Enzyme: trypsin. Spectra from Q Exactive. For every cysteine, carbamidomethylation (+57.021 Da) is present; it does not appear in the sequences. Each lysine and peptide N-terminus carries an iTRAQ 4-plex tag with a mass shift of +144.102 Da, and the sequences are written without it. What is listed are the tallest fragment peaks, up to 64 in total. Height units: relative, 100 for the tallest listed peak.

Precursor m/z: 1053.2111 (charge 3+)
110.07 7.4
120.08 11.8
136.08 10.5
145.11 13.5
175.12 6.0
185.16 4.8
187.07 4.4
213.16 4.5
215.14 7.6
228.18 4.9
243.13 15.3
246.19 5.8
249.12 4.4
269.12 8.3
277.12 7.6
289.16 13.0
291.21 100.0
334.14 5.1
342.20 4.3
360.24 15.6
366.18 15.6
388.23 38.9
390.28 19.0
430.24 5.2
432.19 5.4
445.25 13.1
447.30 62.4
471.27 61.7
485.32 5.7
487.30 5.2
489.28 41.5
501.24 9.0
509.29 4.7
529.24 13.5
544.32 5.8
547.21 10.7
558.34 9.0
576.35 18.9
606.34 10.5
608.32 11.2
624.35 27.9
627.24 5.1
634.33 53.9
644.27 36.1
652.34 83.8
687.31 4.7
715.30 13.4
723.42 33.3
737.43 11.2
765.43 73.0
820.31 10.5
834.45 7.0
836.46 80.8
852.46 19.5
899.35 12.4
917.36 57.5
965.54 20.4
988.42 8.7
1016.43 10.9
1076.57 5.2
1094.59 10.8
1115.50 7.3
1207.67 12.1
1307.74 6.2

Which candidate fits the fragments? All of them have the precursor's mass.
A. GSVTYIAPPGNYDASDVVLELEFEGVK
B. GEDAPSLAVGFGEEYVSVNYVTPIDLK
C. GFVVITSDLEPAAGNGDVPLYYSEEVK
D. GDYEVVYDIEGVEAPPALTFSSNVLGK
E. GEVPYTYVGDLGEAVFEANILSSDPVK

GSVTYIAPPGNYDASDVVLELEFEGVK, candidate A. Matched b and y fragment ions: 15 for A, 1 for B, 2 for C, 2 for D and 4 for E.

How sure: 0.99
Assigned peaks:
* 291.21 = y_1
* 390.28 = y_2
* 447.30 = y_3
* 576.35 = y_4
* 723.42 = y_5
* 852.46 = y_6
* 965.54 = y_7
* 1094.59 = y_8
* 1207.67 = y_9
* 289.16 = b_2
* 388.23 = b_3
* 489.28 = b_4
* 652.34 = b_5
* 765.43 = b_6
* 836.46 = b_7
* 558.34 = y_4-H2O
* 834.45 = y_6-H2O
* 1076.57 = y_8-H2O
* 471.27 = b_4-H2O
* 634.33 = b_5-H2O
* 360.24 = a_3
* 624.35 = a_5
* 737.43 = a_6
* 185.16 = internal VL-CO
* 187.07 = internal DA
* 213.16 = internal VL
* 215.14 = internal LE-CO
* 243.13 = internal LE
* 249.12 = internal EF-CO
* 269.12 = internal PGN
* 277.12 = internal EF
* 334.14 = internal FEG
* 342.20 = internal VLE
* 366.18 = internal PPGN
* 432.19 = internal PGNY
* 529.24 = internal PPGNY
* 547.21 = internal PGNYD
* 644.27 = internal PPGNYD
* 120.08 = F immonium
* 136.08 = Y immonium
* 145.11 = cleaved tag